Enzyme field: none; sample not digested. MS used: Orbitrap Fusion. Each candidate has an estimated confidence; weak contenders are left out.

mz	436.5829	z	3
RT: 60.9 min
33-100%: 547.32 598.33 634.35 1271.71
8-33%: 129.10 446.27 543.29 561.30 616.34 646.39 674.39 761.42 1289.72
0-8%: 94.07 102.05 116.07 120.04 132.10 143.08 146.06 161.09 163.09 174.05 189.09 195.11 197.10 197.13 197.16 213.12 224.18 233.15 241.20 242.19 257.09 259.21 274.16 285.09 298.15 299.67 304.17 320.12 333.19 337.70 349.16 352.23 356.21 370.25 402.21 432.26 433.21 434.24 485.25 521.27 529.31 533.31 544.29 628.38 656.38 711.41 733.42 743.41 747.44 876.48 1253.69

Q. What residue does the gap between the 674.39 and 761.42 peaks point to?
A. The distance between the peaks is 87.03, which fits the residue mass of serine (S), 87.03.

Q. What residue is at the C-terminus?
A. Arginine, symbol R.

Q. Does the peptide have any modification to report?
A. The answer is no.

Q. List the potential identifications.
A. LKFSASIEKER (0.99)

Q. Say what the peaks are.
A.
y2	304.17
y3	432.26
y4	561.30
y5	674.39
y5^2	337.70
y6	761.42
b2	242.19
b5	547.32
b5^2	274.16
b6	634.35
b7	747.44
b8	876.48
y4-H2O	543.29
y5-H2O	656.38
y6-H2O	743.41
b2-H2O	224.18
b5-H2O	529.31
b6-H2O	616.34
immonium E	102.05

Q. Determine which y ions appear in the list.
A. y2, y3, y4, y5 and y6.

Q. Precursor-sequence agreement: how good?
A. The calculated m/z comes out at 436.5821, for an error of +1.8 ppm.

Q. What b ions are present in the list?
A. b2, b5, b6, b7 and b8.

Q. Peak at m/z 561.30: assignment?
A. The signal at m/z 561.30 is annotated y4: the last 4 residues (EKER), charge 1+.